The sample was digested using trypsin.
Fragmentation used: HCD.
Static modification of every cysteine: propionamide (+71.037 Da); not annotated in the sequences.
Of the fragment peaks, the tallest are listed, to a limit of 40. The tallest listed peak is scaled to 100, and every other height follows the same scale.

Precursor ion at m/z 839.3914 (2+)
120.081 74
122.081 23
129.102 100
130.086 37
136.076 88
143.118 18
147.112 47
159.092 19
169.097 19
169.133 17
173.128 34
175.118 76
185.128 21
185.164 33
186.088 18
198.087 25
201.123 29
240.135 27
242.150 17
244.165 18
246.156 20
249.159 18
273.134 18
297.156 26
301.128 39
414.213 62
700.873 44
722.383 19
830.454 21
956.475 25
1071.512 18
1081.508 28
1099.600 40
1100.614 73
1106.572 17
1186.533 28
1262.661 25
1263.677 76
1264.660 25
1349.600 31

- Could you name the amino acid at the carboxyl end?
  Arginine, symbol R.

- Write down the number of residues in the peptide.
  The peptide is 14 residues long.

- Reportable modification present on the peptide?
  No, none.

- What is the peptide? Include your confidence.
  LSQYDDSFYALEAR
Match confidence: 99%

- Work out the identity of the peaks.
  Imm-F 120.08
Imm-Y 136.08
a2+ 173.13
y1+ 175.12
b2+ 201.12
y2+ 246.16
y6+ 722.38
y8+ 956.48
y9+ 1071.51
y10+ 1186.53
y11+ 1349.60

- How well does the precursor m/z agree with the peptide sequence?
  The m/z calculates to 839.3914, so the error is 0.0 ppm.

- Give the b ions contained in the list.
  b2.

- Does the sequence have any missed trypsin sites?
  None present.